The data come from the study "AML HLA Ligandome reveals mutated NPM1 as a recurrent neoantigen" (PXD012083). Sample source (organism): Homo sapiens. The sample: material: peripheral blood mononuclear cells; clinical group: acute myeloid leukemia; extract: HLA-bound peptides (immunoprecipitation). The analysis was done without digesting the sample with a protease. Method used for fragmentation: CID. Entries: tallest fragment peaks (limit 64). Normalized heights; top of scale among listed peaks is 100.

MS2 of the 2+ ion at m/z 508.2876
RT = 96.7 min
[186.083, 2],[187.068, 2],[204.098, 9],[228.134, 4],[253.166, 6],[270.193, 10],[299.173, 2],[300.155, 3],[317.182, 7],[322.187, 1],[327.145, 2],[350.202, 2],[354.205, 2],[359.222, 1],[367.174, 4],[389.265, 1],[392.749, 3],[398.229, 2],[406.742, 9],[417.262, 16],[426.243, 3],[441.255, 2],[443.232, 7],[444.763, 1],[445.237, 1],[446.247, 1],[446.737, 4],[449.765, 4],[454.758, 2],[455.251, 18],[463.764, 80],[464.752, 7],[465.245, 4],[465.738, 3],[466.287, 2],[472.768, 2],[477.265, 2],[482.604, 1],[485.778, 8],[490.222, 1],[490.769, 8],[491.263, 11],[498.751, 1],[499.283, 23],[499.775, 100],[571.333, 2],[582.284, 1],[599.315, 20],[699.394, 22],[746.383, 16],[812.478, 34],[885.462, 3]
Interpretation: LRFPGQLNA
Match probability: 99%
Modified residues: none
Elemental formula: C46H74N14O12
Calculated monoisotopic mass: 1014.5611 Da
Precursor error: -0.4 ppm
Bonds covered: 6 of 8
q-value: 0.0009
Precursor neutral mass: 1014.561 Da
Fragment matches:
204.098: y2+
228.134: internal-LN
253.166: b2-NH3+
270.193: b2+
299.173: y3-H2O+
300.155: y3-NH3+
317.182: y3+
350.202: b6++
389.265: a3+
398.229: b7-NH3++
406.742: b7++
417.262: b3+
443.232: y8-NH3++
445.237: y4+
454.758: b8-H2O++
455.251: b8-NH3++
463.764: b8++
499.283: p-H2O++
499.775: p-NH3++
571.333: b5+
582.284: y6-NH3+
599.315: y6+
699.394: b6+
746.383: y7+
812.478: b7+
885.462: y8-NH3+